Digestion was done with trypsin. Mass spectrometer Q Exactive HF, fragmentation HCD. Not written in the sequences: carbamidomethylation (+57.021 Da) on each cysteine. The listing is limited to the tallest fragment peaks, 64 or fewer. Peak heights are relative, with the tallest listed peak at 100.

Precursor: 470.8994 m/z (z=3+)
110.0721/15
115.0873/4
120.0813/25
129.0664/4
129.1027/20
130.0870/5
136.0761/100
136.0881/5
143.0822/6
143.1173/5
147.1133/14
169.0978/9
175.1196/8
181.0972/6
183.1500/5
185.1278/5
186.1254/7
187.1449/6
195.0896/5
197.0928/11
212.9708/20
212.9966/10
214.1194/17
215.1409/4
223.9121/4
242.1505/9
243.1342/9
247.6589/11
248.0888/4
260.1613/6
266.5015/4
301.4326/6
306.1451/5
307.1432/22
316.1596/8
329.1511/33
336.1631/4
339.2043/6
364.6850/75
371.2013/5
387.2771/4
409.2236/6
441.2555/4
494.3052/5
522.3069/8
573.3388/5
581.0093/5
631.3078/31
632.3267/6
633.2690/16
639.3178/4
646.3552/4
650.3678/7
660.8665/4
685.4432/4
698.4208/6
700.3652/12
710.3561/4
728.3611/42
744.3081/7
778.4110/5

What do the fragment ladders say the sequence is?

The precursor ion at m/z 470.8994 carries charge 3+, so its neutral mass is 1409.676 Da.

y ladder, starting at 19.018 for water plus a proton, read from the C-terminus:
y1 147.1133: +128.0955 = K
y2 307.1432: +160.0299 = C(+57.02)
y4 633.2690: +326.1258 = possibly Y + Y
Spacing between the final y ion and MH+: 777.41 = a stretch that the mass alone does not identify

In the b series, reading runs from the N-terminus and begins at a proton (1.007):
b2 215.1409: +214.1336 = tentatively L/I + T, order unknown
b4 409.2236: +194.0827 = tentatively G + H, order unknown
b5 522.3069: +113.0833 = L/I
b6 650.3678: +128.0609 = Q
b7 778.4110: +128.0432 = Q

So far the sequence reads [gap 214.1336][gap 194.0827]LQQ[gap 326.1258]CK, with masses in place of the unread parts. L stands for leucine or isoleucine, which have the same mass.

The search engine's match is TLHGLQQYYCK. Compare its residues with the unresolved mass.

214.1336 Da is TL, whose residues add up to 214.132.
194.0827 Da is HG, whose residues add up to 194.080.
326.1258 Da is YY, whose residues add up to 326.127.
The whole peptide comes to 1409.676 Da, against 1409.676 measured.

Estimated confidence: very strong, 99%
Peak assignments: imm H (110.07); y1-H2O (129.10); y1-NH3 (130.09); imm Y (136.08); y1 (147.11); a2 (187.14); b2 (215.14); y2 (307.14); b4 (409.22); b5 (522.31); y4 (633.27); b6 (650.37); y5-NH3 (744.31); b7 (778.41)